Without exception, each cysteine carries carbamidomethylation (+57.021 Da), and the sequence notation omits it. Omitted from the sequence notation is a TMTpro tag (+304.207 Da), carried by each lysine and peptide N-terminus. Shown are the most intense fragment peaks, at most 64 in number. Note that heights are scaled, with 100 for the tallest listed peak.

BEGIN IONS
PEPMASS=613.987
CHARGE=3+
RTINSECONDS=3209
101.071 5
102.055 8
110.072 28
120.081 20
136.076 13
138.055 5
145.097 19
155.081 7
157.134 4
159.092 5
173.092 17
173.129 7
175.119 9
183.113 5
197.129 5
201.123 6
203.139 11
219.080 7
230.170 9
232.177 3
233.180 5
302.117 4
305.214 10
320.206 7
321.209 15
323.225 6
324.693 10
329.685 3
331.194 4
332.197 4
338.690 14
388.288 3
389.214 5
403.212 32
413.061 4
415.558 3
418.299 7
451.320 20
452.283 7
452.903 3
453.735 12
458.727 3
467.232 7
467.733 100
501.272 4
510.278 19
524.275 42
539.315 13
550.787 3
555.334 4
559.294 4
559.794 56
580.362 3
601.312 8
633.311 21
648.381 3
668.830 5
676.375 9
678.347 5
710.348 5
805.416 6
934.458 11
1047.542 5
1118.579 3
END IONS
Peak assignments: {"immonium E": 102.06, "immonium H": 110.07, "immonium F": 120.08, "int. AT-CO": 145.10, "int. AT-H2O": 155.08, "int. AT": 173.09, "int. TV-CO": 173.13, "int. TV-H2O": 183.11, "int. TV": 201.12, "y2": 203.14, "int. AM(ox)": 219.08, "cleaved tag": 305.21, "b3-H2O 2+": 329.69, "b3 2+": 338.69, "b4 2+": 403.21, "b1": 452.28, "b5-H2O 2+": 458.73, "b5 2+": 467.73, "b6 2+": 524.28, "b2": 539.32, "b7-H2O 2+": 550.79, "b7 2+": 559.79, "b8 2+": 633.31, "a3": 648.38, "b9 2+": 668.83, "b3": 676.38, "b10-H2O 2+": 710.35, "b4": 805.42, "b5": 934.46, "b6": 1047.54, "b7": 1118.58}
Peptide call: FSHEEIAM(ox)ATVTAL (firm)
Elemental formula: C75[13C]7H131N17[15N]2O26S
Monoisotopic mass: 1838.9409 Da
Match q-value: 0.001
From protein: Fructose-bisphosphate aldolase A (ALDOA, P04075)
Protein's organism: Homo sapiens
Observed mass: 1838.939 Da
Stretches of unproven order: T10-T12, A13-L14

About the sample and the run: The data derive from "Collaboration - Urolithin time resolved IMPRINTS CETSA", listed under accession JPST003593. Species of origin: Homo sapiens. Time-resolved IMPRINTS-CETSA was used to profile changes in protein thermal stability and abundance in HEK293 cells treated with urolithin. Cells from three biological replicates treated with DMSO or urolithin for 30 min, 2 h, 6 h and 12 h were heated and multiplexed with TMT16 labels, and each multiplex was fractionated before LC-MS. HEK293 cells treated, heat-challenged (IMPRINTS-CETSA), soluble proteins digested, TMT16-labelled, pooled and fractionated offline; fractions analysed by LC-MS/MS on a Q Exactive. Recorded for this sample: strain: HEK293; material: cells; fraction: 8. Enzyme: trypsin. Run on Q Exactive, fragmented with HCD.